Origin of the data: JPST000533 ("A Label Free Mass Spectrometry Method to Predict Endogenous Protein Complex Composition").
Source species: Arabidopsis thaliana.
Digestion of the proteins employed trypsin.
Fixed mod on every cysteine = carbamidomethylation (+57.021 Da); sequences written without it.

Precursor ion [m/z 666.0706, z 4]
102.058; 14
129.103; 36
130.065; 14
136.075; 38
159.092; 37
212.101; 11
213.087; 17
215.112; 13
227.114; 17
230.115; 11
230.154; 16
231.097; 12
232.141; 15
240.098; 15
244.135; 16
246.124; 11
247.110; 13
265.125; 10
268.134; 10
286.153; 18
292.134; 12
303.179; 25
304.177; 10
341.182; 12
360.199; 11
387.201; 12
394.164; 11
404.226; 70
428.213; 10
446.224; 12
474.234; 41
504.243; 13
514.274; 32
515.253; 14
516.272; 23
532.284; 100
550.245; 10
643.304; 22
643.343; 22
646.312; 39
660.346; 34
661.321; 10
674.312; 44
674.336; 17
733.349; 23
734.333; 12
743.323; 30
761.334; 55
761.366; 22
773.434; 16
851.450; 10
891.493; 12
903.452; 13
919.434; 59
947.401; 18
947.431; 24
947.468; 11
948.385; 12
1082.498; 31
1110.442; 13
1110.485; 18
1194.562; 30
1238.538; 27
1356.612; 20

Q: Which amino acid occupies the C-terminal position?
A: Arginine, symbol R.

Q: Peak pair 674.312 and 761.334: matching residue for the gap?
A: The gap amounts to 87.022; the matching residue is serine (S) at residue mass 87.032.

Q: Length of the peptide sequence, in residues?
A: 22 residues in total.

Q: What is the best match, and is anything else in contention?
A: SRTEAESWYQTKYEELQQTAGR - 99%

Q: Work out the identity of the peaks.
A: 136.075 (imm Y) | 159.092 (imm W) | 212.101 (int QT-H2O) | 213.087 (int TE-H2O) | 215.112 (y2-NH3) | 227.114 (b2-NH3) | 230.115 (int QT) | 231.097 (int TE) | 232.141 (y2) | 286.153 (y3-NH3) | 303.179 (y3) | 387.201 (y4-NH3) | 404.226 (y4) | 474.234 (b4) | 514.274 (y5-H2O) | 515.253 (y5-NH3) | 532.284 (y5) | 643.304 (y6-NH3) | 646.312 (a6) | 660.346 (y6) | 674.312 (b6) | 733.349 (a7) | 734.333 (b12++) | 743.323 (b7-H2O) | 761.334 (b7) | 773.434 (y7) | 919.434 (a8) | 947.431 (b8) | 1082.498 (a9) | 1110.485 (b9) | 1194.562 (y10) | 1238.538 (b10)

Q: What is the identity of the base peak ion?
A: What appears at m/z 532.284 is y5, namely the last 5 residues (QTAGR), charge 1+.

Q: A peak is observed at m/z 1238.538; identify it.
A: The ion observed at m/z 1238.538 is b10. It represents the first 10 residues (SRTEAESWYQ), charge 1+.

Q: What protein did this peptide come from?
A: Keratin, type II cytoskeletal 5 (KRT5, P13647, Homo sapiens), residues 353 to 374.